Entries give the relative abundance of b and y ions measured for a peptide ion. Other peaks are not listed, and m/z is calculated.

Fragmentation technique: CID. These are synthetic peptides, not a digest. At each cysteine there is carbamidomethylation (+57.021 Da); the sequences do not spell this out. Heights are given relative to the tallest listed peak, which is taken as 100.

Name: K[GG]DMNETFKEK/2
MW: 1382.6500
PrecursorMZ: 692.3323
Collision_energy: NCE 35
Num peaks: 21
276.155 15 y2
358.172 40 b2
404.250 21 y3
489.213 16 b3
490.711 2 b7++
513.750 7 y8++
551.319 29 y4
554.758 3 b8++
571.263 7 y9++
603.255 10 b4
619.280 20 b9++
652.366 67 y5
732.298 24 b5
781.409 16 y6
833.346 14 b6
895.452 31 y7
980.414 30 b7
1026.492 100 y8
1108.509 20 b8
1141.519 19 y9
1237.552 19 b9

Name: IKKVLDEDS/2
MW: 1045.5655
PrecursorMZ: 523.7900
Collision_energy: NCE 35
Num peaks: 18
221.077 7 y2
242.186 8 b2
349.234 4 b6++
350.119 4 y3
370.281 3 b3
413.755 10 b7++
465.146 8 y4
467.248 14 y8++
469.350 13 b4
471.269 100 b8++
578.230 7 y5
582.434 19 b5
677.299 7 y6
697.461 21 b6
805.394 35 y7
826.503 11 b7
933.489 4 y8
941.530 2 b8

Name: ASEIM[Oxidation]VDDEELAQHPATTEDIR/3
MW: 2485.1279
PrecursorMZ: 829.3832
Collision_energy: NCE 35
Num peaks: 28
288.119 18 b3
401.203 4 b4
520.262 5 y9++
548.238 6 b5
584.291 5 y10++
619.810 9 y11++
647.307 7 b6
676.352 7 y12++
734.368 32 y6
740.873 5 y13++
762.334 4 b7
792.846 2 b14++
805.405 16 y7
862.908 19 y15++
877.361 2 b8
902.458 15 y8
920.421 85 y16++
969.956 80 y17++
1006.403 2 b9
1039.517 4 y9
1042.460 2 b19++
1043.473 100 y18++
1100.015 41 y19++
1135.446 2 b10
1156.515 1 b21++
1164.537 4 y20++
1167.575 2 y10
1248.530 3 b11

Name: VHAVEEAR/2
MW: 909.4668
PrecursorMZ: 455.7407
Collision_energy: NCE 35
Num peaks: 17
175.119 11 y1
237.135 50 b2
246.156 15 y2
252.624 1 y4++
268.645 7 b5++
308.172 19 b3
333.166 1 b6++
368.685 2 b7++
375.199 4 y3
406.206 48 y7++
407.240 13 b4
504.241 10 y4
536.283 3 b5
603.310 24 y5
665.325 18 b6
674.347 100 y6
736.362 7 b7

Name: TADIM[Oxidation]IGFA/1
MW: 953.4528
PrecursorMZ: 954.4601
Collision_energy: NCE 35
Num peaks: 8
407.229 1 y4
548.238 20 b5
554.264 11 y5
661.323 40 b6
667.348 4 y6
718.344 17 b7
782.375 3 y7
865.412 100 b8

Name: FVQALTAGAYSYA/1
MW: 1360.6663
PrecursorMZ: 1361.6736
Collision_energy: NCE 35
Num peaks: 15
559.324 20 b5
574.251 7 y5
631.272 13 y6
660.372 20 b6
702.309 13 y7
731.409 27 b7
788.430 20 b8
803.357 27 y8
859.467 100 b9
916.441 7 y9
987.478 27 y10
1022.531 87 b10
1109.563 73 b11
1115.537 20 y11
1272.626 47 b12